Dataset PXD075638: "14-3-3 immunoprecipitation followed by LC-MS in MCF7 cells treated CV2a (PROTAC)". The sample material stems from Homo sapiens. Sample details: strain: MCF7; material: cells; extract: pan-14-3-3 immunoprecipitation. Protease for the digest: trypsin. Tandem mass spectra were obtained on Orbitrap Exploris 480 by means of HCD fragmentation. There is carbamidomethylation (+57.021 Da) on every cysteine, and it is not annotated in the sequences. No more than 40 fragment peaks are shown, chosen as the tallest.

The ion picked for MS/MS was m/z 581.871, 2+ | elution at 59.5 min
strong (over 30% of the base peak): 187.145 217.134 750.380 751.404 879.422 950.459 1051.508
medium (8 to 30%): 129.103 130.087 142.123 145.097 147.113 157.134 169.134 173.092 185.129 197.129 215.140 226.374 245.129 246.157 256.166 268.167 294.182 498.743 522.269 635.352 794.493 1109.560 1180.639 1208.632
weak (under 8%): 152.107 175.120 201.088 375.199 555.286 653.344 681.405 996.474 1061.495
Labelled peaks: y(1) +K (147.113), y(6) (681.405), y(7) +L (794.493), b(2) +LA (185.129), b(3) +A (256.166), y(1)-H2O (129.103), y(1)-NH3 (130.087), a(2) (157.134)
Top candidate: LAAILHLGNLK, probability 0.80
Precursor neutral mass: 1161.727 Da